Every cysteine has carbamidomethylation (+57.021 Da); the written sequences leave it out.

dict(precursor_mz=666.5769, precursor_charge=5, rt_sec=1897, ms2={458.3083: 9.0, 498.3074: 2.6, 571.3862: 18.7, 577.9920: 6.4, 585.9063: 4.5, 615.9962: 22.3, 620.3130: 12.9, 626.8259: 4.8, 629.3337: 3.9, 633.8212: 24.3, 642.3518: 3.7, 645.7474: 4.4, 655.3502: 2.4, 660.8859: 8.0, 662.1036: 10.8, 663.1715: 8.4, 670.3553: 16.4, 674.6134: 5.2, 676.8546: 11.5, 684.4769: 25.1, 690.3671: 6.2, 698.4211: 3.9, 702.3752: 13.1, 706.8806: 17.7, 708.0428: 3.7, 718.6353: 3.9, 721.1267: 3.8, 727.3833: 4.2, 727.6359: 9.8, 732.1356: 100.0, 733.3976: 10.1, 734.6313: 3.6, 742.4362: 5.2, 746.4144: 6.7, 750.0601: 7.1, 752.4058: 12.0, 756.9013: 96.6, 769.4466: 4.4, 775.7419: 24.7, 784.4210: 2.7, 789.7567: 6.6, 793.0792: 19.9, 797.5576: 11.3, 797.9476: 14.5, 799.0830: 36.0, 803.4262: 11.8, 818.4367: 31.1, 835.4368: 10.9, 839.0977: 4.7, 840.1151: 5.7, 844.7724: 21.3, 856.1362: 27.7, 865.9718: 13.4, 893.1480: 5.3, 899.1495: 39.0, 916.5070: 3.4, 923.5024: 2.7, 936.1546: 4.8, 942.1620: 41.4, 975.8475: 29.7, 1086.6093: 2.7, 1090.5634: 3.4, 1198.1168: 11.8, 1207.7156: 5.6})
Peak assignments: 458.3083 (y4); 571.3862 (y5 +L); 684.4769 (y6 +L); 797.5576 (y7 +L); 1207.7156 (y11); 742.4362 (y13(2+) +YI); 840.1151 (y22(3+)); 498.3074 (b4); 698.4211 (b6 +LS); 769.4466 (b13(2+)); 797.9476 (b14(2+) +G); 577.9920 (b15(3+) +H); 923.5024 (b16(2+) +N); 615.9962 (b16(3+)); 670.3553 (b17(3+) +Y); 708.0428 (b18(3+) +I); 1198.1168 (b21(2+) +GSE); 799.0830 (b21(3+)); 844.7724 (b22(3+) +H); 1086.6093 (y19-NH3(2+)); 663.1715 (precursor-NH3(5+))
Plausible peptides:
1. RVLELSLEEARQLGHNYIGSEHLLLGLLR, probability 0.99
Mods: none
Theoretical neutral mass: 3327.8415 Da
Precursor error: +2.0 ppm
Cleavages seen: 14 of 28
Observed mass: 3327.848 Da
Stretches of unproven order: R1-E4, L5-S6, E8-L13, G19-E21, G26-R29

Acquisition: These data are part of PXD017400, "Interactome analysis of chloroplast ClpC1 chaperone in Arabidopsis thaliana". Origin (species): Arabidopsis thaliana. The sample: material: rosette leaf, StrepTactin affinity eluate. The enzyme used for digestion was trypsin. Data were collected on Q Exactive.